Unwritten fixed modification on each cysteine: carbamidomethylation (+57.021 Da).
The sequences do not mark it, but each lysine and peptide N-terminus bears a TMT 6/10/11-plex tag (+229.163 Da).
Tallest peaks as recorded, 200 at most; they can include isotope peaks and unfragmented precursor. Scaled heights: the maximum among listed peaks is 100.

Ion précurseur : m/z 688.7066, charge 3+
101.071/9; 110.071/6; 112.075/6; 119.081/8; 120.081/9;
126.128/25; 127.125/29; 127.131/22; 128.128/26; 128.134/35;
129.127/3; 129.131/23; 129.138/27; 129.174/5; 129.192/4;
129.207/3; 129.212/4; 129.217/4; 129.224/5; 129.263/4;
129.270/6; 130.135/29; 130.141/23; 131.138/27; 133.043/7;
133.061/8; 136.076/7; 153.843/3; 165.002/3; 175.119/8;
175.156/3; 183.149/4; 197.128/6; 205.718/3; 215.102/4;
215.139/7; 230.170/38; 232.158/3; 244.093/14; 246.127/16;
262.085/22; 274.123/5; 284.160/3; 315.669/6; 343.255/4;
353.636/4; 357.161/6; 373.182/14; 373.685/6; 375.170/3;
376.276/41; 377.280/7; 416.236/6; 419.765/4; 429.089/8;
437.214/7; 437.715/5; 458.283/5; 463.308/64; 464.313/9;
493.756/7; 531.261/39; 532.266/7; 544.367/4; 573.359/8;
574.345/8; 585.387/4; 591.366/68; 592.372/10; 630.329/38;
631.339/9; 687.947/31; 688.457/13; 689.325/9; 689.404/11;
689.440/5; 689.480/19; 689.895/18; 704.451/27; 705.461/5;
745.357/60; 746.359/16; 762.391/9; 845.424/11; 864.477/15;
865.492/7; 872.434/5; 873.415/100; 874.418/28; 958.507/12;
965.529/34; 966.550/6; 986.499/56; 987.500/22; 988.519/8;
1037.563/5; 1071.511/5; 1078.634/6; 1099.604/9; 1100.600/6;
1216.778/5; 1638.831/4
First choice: GEDVDQLITCIQSK
Match probability: 0.99
Modifications: only the fixed ones
Precursor error: +0.3 ppm
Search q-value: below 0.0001
Taxon: Rattus norvegicus
Observed mass: 2063.098 Da
Order not shown by the fragments: G1-E2
Marked peaks: 873.415 = b6, 591.366 = y3, 463.308 = y2, 745.357 = b5, 986.499 = b7, 376.276 = y1, 531.261 = b3, 630.329 = b4, 230.170 = whole tag, 128.134 = reporter, 965.529 = y6, 130.135 = reporter, 127.125 = reporter, 874.418 = b6 isotope, 704.451 = y4, 129.138 = reporter, 131.138 = reporter, 128.128 = reporter, 126.128 = reporter, 129.131 = reporter, 130.141 = reporter, 987.500 = b7 isotope, 262.085 = int(TC), 127.131 = reporter, 246.127 = int(CI-CO), 746.359 = b5 isotope, 864.477 = y5, 244.093 = int(DQ), 958.507 = a7, 845.424 = a6, 592.372 = y3 isotope, 101.071 = imm(Q), 464.313 = y2 isotope, 573.359 = y3-H2O, 574.345 = y3-NH3, 532.266 = b3 isotope, 133.043 = imm(C(cam)), 377.280 = y1 isotope, 215.139 = int(IT), 197.128 = int(IT-H2O), 357.161 = int(ITC-H2O), 416.236 = b2, 274.123 = int(CI), 215.102 = int(DV), 232.158 = y2(2+), 375.170 = int(ITC), 129.127 = reporter

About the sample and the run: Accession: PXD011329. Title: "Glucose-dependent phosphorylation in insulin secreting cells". The sample was obtained from Rattus norvegicus. Experimental condition: strain: INS-1E; material: cell lysate; medium: Krebs-Ringer bicarbonate HEPES buffer; multiplexed conditions: high glucose 16.7 mM and low glucose 2.5 mM at 5, 30 and 60 min. enzyme=trypsin. Instrument = LTQ Orbitrap Elite.